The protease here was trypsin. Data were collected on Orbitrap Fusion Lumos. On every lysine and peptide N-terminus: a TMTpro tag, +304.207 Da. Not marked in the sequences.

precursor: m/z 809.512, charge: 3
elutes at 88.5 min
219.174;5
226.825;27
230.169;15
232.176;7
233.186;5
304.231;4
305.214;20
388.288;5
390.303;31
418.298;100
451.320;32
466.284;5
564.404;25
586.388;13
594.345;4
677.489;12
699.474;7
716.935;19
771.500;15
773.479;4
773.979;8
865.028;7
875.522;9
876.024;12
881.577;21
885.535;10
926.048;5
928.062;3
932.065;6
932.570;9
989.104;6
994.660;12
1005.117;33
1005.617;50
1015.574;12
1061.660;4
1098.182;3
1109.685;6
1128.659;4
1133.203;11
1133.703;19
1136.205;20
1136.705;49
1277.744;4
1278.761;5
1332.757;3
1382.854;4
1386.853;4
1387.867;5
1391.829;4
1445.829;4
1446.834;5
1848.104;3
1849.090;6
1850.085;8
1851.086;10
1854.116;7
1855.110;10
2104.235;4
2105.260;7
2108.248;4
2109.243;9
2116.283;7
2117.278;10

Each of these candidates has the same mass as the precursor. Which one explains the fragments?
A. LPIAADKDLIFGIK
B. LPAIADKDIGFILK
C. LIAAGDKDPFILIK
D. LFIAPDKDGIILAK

Option B. The matched b and y ions number 13 for A, 16 for B, 7 for C and 3 for D.

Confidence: almost certain, 99%
Ion assignments: 305.214 cleaved tag, 390.303 a1, 418.298 b1, 451.320 y1, 564.404 y2, 586.388 b3, 677.489 y3, 699.474 b4, 716.935 b8++, 771.500 y8++, 773.479 b9++, 875.522 b11++, 876.024 b11++ iso1, 881.577 y5, 885.535 b6, 932.065 b12++, 932.570 b12++ iso1, 994.660 y6, 1005.117 y13++, 1005.617 y13++ iso1, 1109.685 y7